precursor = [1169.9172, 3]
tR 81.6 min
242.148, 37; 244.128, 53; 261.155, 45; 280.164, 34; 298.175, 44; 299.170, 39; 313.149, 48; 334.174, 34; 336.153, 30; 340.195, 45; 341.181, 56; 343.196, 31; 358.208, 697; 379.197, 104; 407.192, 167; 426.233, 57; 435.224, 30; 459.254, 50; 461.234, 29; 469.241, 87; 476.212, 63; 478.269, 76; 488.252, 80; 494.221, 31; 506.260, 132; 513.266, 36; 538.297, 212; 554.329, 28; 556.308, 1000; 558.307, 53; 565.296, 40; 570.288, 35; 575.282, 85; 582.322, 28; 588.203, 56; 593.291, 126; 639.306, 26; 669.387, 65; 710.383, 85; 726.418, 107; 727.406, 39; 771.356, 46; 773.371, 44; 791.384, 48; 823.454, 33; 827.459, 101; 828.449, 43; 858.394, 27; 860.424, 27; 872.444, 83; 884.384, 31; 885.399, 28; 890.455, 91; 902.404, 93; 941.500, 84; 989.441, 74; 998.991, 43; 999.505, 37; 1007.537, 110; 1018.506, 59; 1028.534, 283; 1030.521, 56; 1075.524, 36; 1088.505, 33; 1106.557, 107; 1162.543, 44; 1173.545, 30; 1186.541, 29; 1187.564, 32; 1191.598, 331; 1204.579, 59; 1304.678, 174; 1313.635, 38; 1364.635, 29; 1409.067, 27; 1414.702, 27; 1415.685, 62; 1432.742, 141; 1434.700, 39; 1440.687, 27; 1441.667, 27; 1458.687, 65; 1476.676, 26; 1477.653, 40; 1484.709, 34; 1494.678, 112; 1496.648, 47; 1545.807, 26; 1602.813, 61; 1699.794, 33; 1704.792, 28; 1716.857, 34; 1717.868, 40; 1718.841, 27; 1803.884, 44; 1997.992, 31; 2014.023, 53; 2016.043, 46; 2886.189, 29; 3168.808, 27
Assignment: ATAYVSPTVQGSSNMPLSNGLQLYSNTGIPTPNK [almost certain]
Mods: none; Chemical formula: C152H243N41O52S; Calculated mass: 3506.7351 Da; Bond coverage: 23 of 33; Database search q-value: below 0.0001; Organism: Homo sapiens; Residues the ladder does not order: T2-A3, P7-T8, S12-M15, P16-G20, N33-K34
Peak assignments: {"242.148": "internal LQ", "244.128": "b3+", "261.155": "y2+", "280.164": "internal PTV-H2O", "298.175": "internal PTV", "299.170": "internal GLQ", "313.149": "internal TPN", "334.174": "internal AYV", "336.153": "internal TAY", "340.195": "y3-H2O+", "341.181": "y3-NH3+", "358.208": "y3+", "379.197": "a4+", "407.192": "b4+", "426.233": "internal PTVQ", "435.224": "internal TAYV", "459.254": "y4+", "469.241": "internal PLSNG", "488.252": "b5-H2O+", "506.260": "b5+", "538.297": "y5-H2O+", "556.308": "y5+", "565.296": "a6+", "570.288": "internal PTVQGS", "575.282": "b6-H2O+", "582.322": "internal PLSNGL", "593.291": "b6+", "669.387": "y6+", "726.418": "y7+", "773.371": "b8-H2O+", "791.384": "b8+", "827.459": "y8+", "872.444": "b9-H2O+", "890.455": "b9+", "941.500": "y9+", "1007.537": "y19++", "1018.506": "b10+", "1028.534": "y10+", "1075.524": "b11+", "1191.598": "y11+", "1304.678": "y12+", "1432.742": "y13+", "1476.676": "b15-H2O+", "1477.653": "b15-NH3+", "1494.678": "b15+", "1545.807": "y14+", "1718.841": "y33++", "2014.023": "y19+"}

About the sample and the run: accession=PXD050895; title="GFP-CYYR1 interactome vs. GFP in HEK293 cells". Sample from Homo sapiens. Conditions of this sample: strain: HEK293; material: cell lysate; extract: GFP-Trap affinity pull-down. Digestion enzyme: trypsin. Spectra were recorded on Q Exactive HF-X using HCD fragmentation.